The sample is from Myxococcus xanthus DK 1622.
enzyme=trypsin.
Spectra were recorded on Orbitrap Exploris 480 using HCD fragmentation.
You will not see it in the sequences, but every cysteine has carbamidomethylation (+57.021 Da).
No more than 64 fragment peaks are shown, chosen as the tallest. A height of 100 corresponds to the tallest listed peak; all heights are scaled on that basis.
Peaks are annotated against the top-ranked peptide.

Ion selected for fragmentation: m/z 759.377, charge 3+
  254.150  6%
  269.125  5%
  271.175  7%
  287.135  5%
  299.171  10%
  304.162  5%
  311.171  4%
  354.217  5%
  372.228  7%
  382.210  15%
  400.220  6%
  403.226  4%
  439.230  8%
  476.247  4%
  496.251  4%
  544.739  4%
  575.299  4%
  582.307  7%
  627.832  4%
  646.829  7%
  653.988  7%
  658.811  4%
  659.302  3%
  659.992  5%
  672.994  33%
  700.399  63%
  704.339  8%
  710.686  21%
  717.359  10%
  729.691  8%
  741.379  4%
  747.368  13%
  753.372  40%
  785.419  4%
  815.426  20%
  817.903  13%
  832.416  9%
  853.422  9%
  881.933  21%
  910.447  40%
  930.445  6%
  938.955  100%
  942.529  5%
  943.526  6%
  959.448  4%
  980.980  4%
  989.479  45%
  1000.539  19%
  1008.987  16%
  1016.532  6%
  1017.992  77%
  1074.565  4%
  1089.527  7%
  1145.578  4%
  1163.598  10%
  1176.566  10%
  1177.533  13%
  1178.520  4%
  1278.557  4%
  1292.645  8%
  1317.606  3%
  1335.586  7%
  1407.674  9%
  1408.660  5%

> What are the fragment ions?
304.162 = y2 +ER | 403.226 = y3 +V | 700.399 = y6 +PSL | 815.426 = y7 +D | 943.526 = y8 +K | 1000.539 = y9 +G | 1163.598 = y10 +Y | 582.307 = y10^2+ | 1292.645 = y11 +E | 646.829 = y11^2+ | 1407.674 = y12 +D | 704.339 = y12^2+ | 817.903 = y14^2+ +NL | 853.422 = y15^2+ +A | 881.933 = y16^2+ +G | 910.447 = y17^2+ +G | 938.955 = y18^2+ +G | 989.479 = y19^2+ +T | 1017.992 = y20^2+ +G | 299.171 = b4 | 400.220 = b5 +T | 287.135 = y2-NH3 | 930.445 = y18-NH3^2+ | 1008.987 = y20-H2O^2+ | 382.210 = b5-H2O | 439.230 = b6-H2O | 496.251 = b7-H2O | 271.175 = a4 | 753.372 = precursor-H2O^3+

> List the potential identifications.
AGLGTGGGANLDEYGKDPSLVER
Match confidence: 0.99

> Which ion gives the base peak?
What appears at m/z 938.955 is y18^2+, namely the last 18 residues (GGGANLDEYGKDPSLVER), charge 2+.